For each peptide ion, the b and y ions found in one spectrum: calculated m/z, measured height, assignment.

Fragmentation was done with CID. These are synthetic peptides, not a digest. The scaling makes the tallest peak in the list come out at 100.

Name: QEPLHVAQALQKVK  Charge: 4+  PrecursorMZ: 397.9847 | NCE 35
444.6101/100 [y12+++]
443.2794/27 [y8++]
502.3347/17 [y4+]
481.6087/14 [b13+++]
492.8137/14 [y9++]
374.2762/10 [y3+]
374.5645/10 [y10+++]
487.6243/6 [y13+++]
487.7563/6 [b9++]
561.3431/5 [y10++]
343.7316/5 [y6++]
412.2592/3 [y11+++]
328.8782/2 [y9+++]
147.1128/2 [y1+]
686.4559/2 [y6+]
295.8554/2 [y8+++]
615.4188/2 [y5+]
544.2984/2 [b10++]
308.2130/1 [y5++]
407.7609/1 [y7++]
258.1085/1 [b2+]
303.1557/1 [b5++]
468.2453/1 [b4+]
251.6710/1 [y4++]
448.5858/1 [b12+++]
246.1812/1 [y2+]
452.2378/1 [b8++]
666.4115/1 [y12++]
608.3276/1 [b11++]
617.8851/1 [y11++]
352.6899/1 [b6++]
272.1764/1 [y7+++]
355.1612/1 [b3+]
187.6417/1 [y3++]
704.3726/1 [b6+]
605.3042/1 [b5+]
672.3751/1 [b12++]
229.4902/1 [y6+++]
885.5516/1 [y8+]
168.1164/1 [y4+++]
814.5145/1 [y7+]
775.4097/1 [b7+]
974.5054/1 [b9+]
730.9328/1 [y13++]
903.4683/1 [b8+]

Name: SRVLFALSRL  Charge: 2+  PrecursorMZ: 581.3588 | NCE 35
515.8115/100 [b9++]
918.5771/61 [y8+]
706.4246/59 [y6+]
787.4825/47 [b7+]
559.3562/44 [y5+]
819.5087/44 [y7+]
674.3984/31 [b6+]
244.1404/22 [b2+]
488.3191/20 [y4+]
874.5145/20 [b8+]
603.3613/16 [b5+]
375.2350/12 [y3+]
456.2929/11 [b4+]
459.7922/9 [y8++]
537.8428/8 [y9++]
343.2088/6 [b3+]
288.2030/5 [y2+]
1030.6156/2 [b9+]
394.2449/2 [b7++]
437.7609/1 [b8++]
280.1818/1 [y5++]
337.7029/1 [b6++]
410.2580/1 [y7++]
302.1843/1 [b5++]
1074.6782/1 [y9+]

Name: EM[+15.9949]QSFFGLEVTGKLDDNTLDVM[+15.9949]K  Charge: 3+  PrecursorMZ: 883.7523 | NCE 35
1006.0062/100 [y18++]
932.4720/74 [y17++]
847.4193/47 [y15++]
1079.5404/33 [y19++]
836.4182/28 [y7+]
1123.0565/25 [y20++]
733.3638/23 [y13++]
1066.4722/19 [y9+]
782.8980/17 [y14++]
621.3276/14 [y5+]
682.8400/13 [y12++]
786.3127/12 [b6+]
1187.0858/11 [y21++]
907.4193/11 [b16++]
1178.5543/10 [b21++]
792.3923/9 [b14++]
843.3342/8 [b7+]
722.3753/8 [y6+]
654.3292/7 [y11++]
1252.0720/7 [b22++]
951.4452/7 [y8+]
492.1759/6 [b4+]
1179.5562/6 [y10+]
1129.0201/6 [b20++]
639.2443/5 [b5+]
735.8503/4 [b13++]
1085.4608/4 [b9+]
1285.5769/4 [b11+]
508.2436/4 [y4+]
590.2817/4 [y10++]
393.2166/4 [y3+]
964.4407/3 [b17++]
277.0853/3 [b2+]
1307.6511/3 [y11+]
956.4182/3 [b8+]
294.1482/3 [y2+]
903.9613/2 [y16++]
311.1674/2 [y5++]
476.2262/2 [y8++]
1184.5293/2 [b10+]
1564.7887/2 [y14+]
405.1439/1 [b3+]
1342.5984/1 [b12+]
1364.6726/1 [y12+]
1583.7775/1 [b14+]
1470.6934/1 [b13+]